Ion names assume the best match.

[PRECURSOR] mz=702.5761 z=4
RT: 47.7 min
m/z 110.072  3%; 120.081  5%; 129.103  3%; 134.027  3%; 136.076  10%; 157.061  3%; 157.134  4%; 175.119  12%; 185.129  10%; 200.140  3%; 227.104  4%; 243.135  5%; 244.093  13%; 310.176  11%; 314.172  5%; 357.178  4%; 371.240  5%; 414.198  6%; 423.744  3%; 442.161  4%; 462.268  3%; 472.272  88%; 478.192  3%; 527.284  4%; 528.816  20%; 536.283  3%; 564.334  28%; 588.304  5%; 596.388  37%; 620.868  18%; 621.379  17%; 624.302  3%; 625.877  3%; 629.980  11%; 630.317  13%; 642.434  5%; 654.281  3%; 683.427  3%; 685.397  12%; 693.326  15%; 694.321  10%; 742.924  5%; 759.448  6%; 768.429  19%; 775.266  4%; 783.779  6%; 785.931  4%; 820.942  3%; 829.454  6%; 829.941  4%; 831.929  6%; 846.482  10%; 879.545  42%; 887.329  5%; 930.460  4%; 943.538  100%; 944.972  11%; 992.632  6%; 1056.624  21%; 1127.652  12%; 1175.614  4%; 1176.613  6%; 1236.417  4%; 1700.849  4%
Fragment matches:
  175.12 y1
  371.24 y3
  596.39 y5
  759.45 y6
  846.48 y7
  423.74 y7++
  943.54 y8
  472.27 y8++
  1056.62 y9
  528.82 y9++
  1127.65 y10
  564.33 y10++
  620.87 y11++
  685.40 y12++
  785.93 y14++
  829.45 y15++
  820.94 y15-NH3++
  157.13 internal-LA-CO
  185.13 internal-LA
  243.14 internal-EL
  244.09 internal-NE
  314.17 internal-ELA
  357.18 internal-NEL
  110.07 imm. H
  120.08 imm. F
  136.08 imm. Y
Candidate: C[Carbamidomethyl]GHIFC[Carbamidomethyl]NTC[Carbamidomethyl]SSNELALPSYPKPVR
Chance of being right: 90%
Modifications: carbamidomethylation on C1, carbamidomethylation on C6 and carbamidomethylation on C9 | Elemental formula: C120H187N35O37S3 | Mass error: -8.4 ppm | Bond coverage: 12 of 23 | Taxon: Homo sapiens

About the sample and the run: Derived from Homo sapiens. Note that fragmentation was by HCD.